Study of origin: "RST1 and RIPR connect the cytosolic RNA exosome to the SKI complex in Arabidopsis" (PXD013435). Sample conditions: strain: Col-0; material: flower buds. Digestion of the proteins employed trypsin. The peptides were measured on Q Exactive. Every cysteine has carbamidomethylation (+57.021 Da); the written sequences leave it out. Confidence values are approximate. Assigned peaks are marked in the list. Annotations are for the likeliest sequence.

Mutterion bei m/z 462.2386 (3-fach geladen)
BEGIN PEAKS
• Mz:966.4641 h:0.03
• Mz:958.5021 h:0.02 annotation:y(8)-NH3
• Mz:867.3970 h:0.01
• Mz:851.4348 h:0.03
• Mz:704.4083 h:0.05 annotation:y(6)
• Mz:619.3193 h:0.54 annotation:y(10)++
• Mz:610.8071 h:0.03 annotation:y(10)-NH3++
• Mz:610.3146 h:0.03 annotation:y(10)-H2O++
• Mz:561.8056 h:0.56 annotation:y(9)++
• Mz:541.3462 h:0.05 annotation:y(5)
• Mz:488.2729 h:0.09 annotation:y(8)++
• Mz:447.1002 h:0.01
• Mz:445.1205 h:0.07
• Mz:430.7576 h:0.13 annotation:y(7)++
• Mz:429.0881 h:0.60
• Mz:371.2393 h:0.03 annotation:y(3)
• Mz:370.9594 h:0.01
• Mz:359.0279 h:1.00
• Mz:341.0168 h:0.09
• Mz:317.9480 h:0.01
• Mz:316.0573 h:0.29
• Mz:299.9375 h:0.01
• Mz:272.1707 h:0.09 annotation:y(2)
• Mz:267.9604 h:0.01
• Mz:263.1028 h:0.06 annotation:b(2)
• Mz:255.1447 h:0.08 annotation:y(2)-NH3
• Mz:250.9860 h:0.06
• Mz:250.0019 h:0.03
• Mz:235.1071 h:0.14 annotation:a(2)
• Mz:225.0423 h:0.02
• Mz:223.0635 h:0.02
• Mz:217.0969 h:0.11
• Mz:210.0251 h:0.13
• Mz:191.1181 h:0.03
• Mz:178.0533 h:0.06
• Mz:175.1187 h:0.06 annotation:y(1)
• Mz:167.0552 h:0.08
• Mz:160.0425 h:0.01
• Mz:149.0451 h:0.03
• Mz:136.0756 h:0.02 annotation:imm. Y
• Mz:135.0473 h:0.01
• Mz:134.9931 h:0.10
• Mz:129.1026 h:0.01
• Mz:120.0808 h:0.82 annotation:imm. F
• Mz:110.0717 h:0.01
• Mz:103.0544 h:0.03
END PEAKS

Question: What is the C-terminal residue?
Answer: Arginine, written R.

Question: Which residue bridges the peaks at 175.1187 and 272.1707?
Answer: With a residue mass of 97.0528, proline (P) matches the gap of 97.0520.

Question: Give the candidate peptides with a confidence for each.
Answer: FDFDRYGLVPR (prob. 99%)

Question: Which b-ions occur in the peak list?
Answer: b2.

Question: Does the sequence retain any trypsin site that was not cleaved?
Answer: Uncut after R5; total 1.

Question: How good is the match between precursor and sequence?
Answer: By calculation the m/z is 462.2385, which means an error of +0.3 ppm.

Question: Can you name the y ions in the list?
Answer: y1, y2, y3, y5, y6, y7, y8, y9 and y10.